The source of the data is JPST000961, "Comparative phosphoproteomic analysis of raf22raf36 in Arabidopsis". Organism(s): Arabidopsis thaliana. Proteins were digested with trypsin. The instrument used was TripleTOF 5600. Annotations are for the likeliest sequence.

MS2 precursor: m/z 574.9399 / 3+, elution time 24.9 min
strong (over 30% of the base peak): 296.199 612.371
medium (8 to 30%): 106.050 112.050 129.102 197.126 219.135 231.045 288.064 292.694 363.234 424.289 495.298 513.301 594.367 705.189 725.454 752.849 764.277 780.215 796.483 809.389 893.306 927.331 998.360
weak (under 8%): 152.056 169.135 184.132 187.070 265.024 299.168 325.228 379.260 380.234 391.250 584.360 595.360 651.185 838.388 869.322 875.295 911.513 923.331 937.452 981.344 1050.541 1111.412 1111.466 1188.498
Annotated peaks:
- 106.050: y1
- 187.070: int(AD)
- 219.135: y2
- 296.199: int(PVV)
- 299.168: b3-18
- 363.234: b7^2+
- 495.298: b5-18
- 513.301: b5
- 594.367: b6-18
- 612.371: b6
- 725.454: b7
- 752.849: b12^2+
- 796.483: b8
- 809.389: b13^2+
- 911.513: b9
- 927.331: y6
- 981.344: y7-17
- 998.360: y7
Peptide: TSKPVVIADC[Glutathione]GQIS [very likely, 85%] or another sequence or form [long shot, 15%]
Calculated monoisotopic mass: 1721.7964 Da; Precursor mass error: +0.8 ppm; Protein: Peptidyl-prolyl cis-trans isomerase CYP19-1 (CYP19-1, Q38900); Protein's organism: Arabidopsis thaliana; Neutral mass: 1721.798 Da